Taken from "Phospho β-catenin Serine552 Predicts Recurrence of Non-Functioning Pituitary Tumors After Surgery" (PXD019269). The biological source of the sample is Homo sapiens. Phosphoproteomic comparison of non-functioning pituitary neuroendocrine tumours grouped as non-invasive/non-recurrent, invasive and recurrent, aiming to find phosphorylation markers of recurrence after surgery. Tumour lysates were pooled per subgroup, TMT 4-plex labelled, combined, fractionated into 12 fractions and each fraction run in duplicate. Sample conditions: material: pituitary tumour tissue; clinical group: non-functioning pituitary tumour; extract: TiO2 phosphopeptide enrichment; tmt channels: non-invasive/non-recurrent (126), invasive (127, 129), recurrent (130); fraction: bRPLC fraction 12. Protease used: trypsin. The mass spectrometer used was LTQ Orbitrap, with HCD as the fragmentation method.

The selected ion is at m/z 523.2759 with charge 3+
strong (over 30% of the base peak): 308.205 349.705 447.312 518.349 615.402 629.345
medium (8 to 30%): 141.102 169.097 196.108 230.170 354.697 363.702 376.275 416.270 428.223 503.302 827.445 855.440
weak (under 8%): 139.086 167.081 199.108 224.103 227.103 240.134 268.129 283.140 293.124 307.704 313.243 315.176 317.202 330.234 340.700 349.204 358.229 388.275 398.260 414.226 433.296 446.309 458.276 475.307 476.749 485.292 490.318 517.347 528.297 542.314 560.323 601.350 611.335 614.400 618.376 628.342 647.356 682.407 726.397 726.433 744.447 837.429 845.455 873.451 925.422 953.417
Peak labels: {"y1": 376.28, "y2": 447.31, "y3": 518.35, "y4": 615.40, "y4^2+": 308.21, "y5": 744.45, "b1": 317.20, "b2": 416.27, "b3": 503.30, "b4": 560.32, "b7": 953.42, "y5-18": 726.43, "b2-18": 398.26, "b3-18": 485.29, "b4-18": 542.31, "b5-98": 629.35, "b6-98": 726.40, "b7-98": 855.44, "a2": 388.28, "a3": 475.31, "a7": 925.42, "internal PA-28": 141.10, "internal PA": 169.10, "internal PE-28": 199.11, "internal PE": 227.10, "internal PAA": 240.13, "intact tag": 230.17}
Top hit: [TMT6plex]-SVSGS[Phospho]PEPAAK[TMT6plex]
Probability correct: 99%
Elemental formula: C59[13C]8H113N14[15N]2O24P | Calculated mass: 1566.8060 Da | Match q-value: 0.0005 | Protein: Serine/arginine repetitive matrix protein 1 (SRRM1, Q8IYB3) | Precursor neutral mass: 1566.806 Da